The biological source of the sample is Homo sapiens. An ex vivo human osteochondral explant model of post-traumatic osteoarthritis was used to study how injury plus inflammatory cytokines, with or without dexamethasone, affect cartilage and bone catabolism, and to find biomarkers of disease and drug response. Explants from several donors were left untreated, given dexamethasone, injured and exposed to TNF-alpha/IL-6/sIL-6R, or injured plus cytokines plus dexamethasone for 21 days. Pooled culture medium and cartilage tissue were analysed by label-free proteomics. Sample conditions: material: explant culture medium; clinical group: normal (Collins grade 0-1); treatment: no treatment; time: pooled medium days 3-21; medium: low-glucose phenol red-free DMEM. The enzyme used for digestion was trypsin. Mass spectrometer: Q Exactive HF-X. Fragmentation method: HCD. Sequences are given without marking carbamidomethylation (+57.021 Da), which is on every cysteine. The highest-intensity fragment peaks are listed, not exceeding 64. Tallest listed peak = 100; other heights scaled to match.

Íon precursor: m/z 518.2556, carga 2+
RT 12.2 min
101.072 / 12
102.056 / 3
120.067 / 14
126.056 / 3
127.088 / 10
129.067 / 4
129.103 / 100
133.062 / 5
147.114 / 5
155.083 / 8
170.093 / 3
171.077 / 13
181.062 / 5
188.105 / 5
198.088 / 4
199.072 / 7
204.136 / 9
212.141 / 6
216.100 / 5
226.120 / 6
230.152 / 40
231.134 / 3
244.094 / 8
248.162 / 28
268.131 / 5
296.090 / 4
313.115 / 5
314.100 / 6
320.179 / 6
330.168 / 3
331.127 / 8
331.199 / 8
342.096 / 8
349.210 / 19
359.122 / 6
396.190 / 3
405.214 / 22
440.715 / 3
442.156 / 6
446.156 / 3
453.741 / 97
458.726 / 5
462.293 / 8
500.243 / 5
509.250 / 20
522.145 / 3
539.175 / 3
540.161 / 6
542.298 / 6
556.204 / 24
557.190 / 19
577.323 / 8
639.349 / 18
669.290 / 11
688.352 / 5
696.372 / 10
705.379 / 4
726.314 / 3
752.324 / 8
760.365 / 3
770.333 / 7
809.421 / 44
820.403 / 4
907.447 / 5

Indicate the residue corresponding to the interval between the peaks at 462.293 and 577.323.
The observed gap, 115.030, agrees with the residue mass of aspartate (D), 115.027.

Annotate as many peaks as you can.
a1: 101.072
y1-H2O: 102.056
y1: 120.067
a2: 188.105
b2-H2O: 198.088
b2-NH3: 199.072
b2: 216.100
y2-H2O: 230.152
y2-NH3: 231.134
y2: 248.162
b3-H2O: 313.115
b3-NH3: 314.100
internal DIT: 330.168
b3: 331.127
y3-H2O: 331.199
y3: 349.210
internal DQD: 359.122
b4-NH3: 442.156
internal SDQD: 446.156
b8^2+: 458.726
y4: 462.293
p-H2O^2+: 509.250
b5-H2O: 556.204
b5-NH3: 557.190
y5: 577.323
b6-H2O: 669.290
y6-NH3: 688.352
y6: 705.379
b7-H2O: 770.333
y7: 820.403
y8: 907.447

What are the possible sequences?
QSDQDITKT (secure, 99%)